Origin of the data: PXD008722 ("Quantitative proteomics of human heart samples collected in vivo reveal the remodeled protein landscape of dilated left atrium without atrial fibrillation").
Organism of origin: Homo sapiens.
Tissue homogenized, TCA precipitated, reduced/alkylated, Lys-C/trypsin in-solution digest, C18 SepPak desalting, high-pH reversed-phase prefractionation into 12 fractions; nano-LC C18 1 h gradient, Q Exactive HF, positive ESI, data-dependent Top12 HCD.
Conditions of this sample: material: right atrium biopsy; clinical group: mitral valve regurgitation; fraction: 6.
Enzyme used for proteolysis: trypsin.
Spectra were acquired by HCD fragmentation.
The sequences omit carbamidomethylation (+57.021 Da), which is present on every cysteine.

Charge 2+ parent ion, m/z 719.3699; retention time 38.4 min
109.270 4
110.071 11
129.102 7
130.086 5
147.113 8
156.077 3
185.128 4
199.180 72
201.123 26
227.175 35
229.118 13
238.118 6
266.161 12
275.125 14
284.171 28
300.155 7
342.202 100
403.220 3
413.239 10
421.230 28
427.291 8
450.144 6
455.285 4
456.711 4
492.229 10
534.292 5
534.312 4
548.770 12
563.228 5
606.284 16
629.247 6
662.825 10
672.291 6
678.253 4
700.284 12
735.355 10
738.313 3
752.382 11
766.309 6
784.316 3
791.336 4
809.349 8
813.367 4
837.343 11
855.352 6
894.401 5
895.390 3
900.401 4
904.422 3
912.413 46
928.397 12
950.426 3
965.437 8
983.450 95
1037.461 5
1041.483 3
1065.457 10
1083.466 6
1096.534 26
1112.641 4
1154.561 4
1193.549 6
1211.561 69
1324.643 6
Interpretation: LLDIACW(+31.99)IHHK
Match confidence: fairly high
Mods: dioxidation on W7; Theoretical neutral mass: 1436.7235 Da; Backbone bonds with an ion: 10 of 10; From protein: Cathepsin D (CTSD, P07339); Position in protein: 112-122; Organism: Homo sapiens; Observed mass: 1436.725 Da
Explained peaks: 110.071 = Imm-H | 129.102 = y1-H2O | 130.086 = y1-NH3 | 147.113 = y1 | 185.128 = IA internal | 199.180 = a2 | 201.123 = LD-CO internal | 227.175 = b2 | 229.118 = LD internal | 266.161 = y2-H2O | 275.125 = HH internal | 284.171 = y2 | 300.155 = DIA internal | 342.202 = b3 | 403.220 = y3-H2O | 413.239 = LDIA internal | 421.230 = y3 | 427.291 = a4 | 450.144 = ACW(+31.99) internal | 455.285 = b4 | 456.711 = y6²⁺ | 492.229 = y7²⁺ | 534.312 = y4 | 548.770 = y8²⁺ | 563.228 = IACW(+31.99) internal | 606.284 = y9²⁺ | 629.247 = CW(+31.99)IH internal | 662.825 = y10²⁺ | 735.355 = y5-NH3 | 752.382 = y5 | 895.390 = y6-NH3 | 904.422 = b7 | 912.413 = y6 | 983.450 = y7 | 1096.534 = y8 | 1154.561 = b9 | 1193.549 = y9-H2O | 1211.561 = y9 | 1324.643 = y10